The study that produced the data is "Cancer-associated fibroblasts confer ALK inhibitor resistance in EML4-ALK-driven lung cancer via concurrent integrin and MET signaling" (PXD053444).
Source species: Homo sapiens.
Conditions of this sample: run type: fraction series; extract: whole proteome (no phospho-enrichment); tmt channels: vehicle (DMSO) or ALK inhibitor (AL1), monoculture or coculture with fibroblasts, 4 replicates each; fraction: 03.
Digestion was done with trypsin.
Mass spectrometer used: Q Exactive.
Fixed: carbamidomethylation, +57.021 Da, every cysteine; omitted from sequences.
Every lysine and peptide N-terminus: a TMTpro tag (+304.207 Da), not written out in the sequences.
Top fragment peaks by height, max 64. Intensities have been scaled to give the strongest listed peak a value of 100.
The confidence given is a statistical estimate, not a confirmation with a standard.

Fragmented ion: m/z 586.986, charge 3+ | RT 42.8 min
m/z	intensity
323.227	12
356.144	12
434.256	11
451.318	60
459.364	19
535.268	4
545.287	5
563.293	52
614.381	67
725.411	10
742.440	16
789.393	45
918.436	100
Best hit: EEPEEVQYK [confident]
Mods: only the fixed ones
Chemical formula: C66[13C]14H125N13[15N]4O26
Matched intensity: 91%
Bond coverage: 7 of 8
Taxon: Homo sapiens
Residues the ladder does not order: P3-E4
Marked peaks: 918.436: b5, 614.381: y2, 451.318: y1, 563.293: b2, 789.393: b4, 742.440: y3, 356.144: int(EPE), 434.256: b1, 725.411: y3-NH3, 545.287: b2-H2O